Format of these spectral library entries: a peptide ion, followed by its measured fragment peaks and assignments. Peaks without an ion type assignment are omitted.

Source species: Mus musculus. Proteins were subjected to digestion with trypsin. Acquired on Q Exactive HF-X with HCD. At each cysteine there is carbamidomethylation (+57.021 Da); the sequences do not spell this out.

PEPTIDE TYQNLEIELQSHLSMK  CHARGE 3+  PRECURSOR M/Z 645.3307
(101.07,28) immonium Q
(110.07,9) immonium H
(129.10,18) y1-H2O
(136.08,36) immonium Y
(147.11,14) y1
(237.12,100) a2
(265.12,13) b2
(365.19,10) y3
(593.32,7) y10++
(657.84,9) y11++
(702.36,16) y6
(771.41,10) y13++
(826.43,10) y14-H2O++
(826.93,21) y14-NH3++
(830.43,18) y7
(835.43,14) y14++
(943.51,12) y8
(1072.55,18) y9
(1185.62,11) y10
Assignment confidence: very high, 99%

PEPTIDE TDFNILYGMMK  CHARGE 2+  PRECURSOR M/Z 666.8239
(120.08,100) immonium F
(129.10,71) y1-H2O
(136.08,17) immonium Y
(147.11,10) y1
(189.09,8) a2
(217.08,15) b2
(466.21,9) y4
(629.28,15) y5
(742.36,29) y6
(969.49,8) y8
(1116.57,8) y9
Assignment confidence: very high, 99%